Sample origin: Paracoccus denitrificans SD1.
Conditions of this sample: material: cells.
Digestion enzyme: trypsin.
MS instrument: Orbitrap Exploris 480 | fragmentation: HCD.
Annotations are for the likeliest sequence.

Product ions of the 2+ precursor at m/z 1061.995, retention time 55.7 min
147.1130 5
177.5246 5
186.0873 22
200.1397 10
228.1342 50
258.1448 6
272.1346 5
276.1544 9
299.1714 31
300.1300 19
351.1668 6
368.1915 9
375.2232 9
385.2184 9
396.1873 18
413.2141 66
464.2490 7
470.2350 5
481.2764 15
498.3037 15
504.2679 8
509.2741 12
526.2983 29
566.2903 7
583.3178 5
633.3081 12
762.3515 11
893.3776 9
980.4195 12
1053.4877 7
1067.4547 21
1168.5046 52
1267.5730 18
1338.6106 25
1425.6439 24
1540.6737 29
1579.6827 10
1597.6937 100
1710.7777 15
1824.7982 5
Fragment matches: y1 147.11 | y2 276.15 | y3 375.22 | y4 504.27 | y5 633.31 | y6 762.35 | y8 980.42 | y9 1067.45 | y10 1168.50 | y11 1267.57 | y12 1338.61 | y13 1425.64 | y14 1540.67 | y15 1597.69 | y16 1710.78 | y17 1824.80 | b2 228.13 | b3 299.17 | b4 413.21 | b5 526.30 | b6 583.32 | y2-H2O 258.14 | y15-H2O 1579.68 | b4-NH3 396.19 | b5-NH3 509.27 | b6-NH3 566.29 | a2 200.14 | a4 385.22 | a5 498.30 | prec-NH3(2+) 1053.49 | int. NA 186.09 | int. NAN 300.13
First choice: INANIGN[+0.9840]SAVTSSMEEEVEK
Reliability: very strong, 99%
Intensity explained: 92% | Cleavages seen: 17 of 19 | Protein: Phosphomethylpyrimidine synthase (thiC, A1B684) | Position in protein: 202-221 | Species: Paracoccus denitrificans | Measured neutral mass: 2121.975 Da | Order not shown by the fragments: I1-N2, S13-M14